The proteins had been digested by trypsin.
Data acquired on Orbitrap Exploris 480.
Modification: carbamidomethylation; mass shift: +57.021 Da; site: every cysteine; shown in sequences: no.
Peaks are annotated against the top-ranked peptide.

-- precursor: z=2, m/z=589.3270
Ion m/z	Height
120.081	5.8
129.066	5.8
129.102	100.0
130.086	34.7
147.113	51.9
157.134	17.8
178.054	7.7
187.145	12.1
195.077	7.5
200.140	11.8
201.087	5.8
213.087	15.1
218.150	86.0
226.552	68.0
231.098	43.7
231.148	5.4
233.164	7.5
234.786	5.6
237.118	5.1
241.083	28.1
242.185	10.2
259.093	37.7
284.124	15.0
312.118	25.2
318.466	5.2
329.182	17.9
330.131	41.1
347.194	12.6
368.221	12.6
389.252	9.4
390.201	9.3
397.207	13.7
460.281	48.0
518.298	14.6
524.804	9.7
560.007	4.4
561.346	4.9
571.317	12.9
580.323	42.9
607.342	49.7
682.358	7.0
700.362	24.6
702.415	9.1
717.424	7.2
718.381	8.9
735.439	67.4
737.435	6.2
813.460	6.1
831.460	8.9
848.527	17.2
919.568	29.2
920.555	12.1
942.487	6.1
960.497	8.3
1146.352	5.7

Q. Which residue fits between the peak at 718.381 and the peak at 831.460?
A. The gap is 113.079, which matches leucine or isoleucine (L/I), residue mass 113.084.

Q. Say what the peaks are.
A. 129.102 is y1-H2O; 218.150 is y2; 735.439 is y6; 147.113 is y1; 607.342 is y5; 460.281 is y4; 231.098 is a2; 580.323 is parent-H2O 2+; 330.131 is b3; 259.093 is b2; 130.086 is y1-NH3; 919.568 is y8; 241.083 is b2-H2O; 312.118 is b3-H2O; 700.362 is b6-H2O; 329.182 is y3-H2O; 848.527 is y7; 518.298 is int KFIE; 571.317 is b5; 347.194 is y3; 368.221 is y6 2+; 200.140 is y2-H2O; 242.185 is int IK; 524.804 is y9 2+; 389.252 is int IKF; 390.201 is int FIE; 831.460 is b7; 718.381 is b6; 960.497 is b8; 717.424 is y6-H2O; 942.487 is b8-H2O; 813.460 is b7-H2O; 120.081 is Imm-F; 201.087 is int EA

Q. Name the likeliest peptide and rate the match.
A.
1. EEAIKFIEAK [0.99]

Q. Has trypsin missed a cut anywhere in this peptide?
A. It contains 1, located after K5.

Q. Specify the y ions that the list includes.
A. y1, y2, y3, y4, y5, y6, y7, y8 and y9.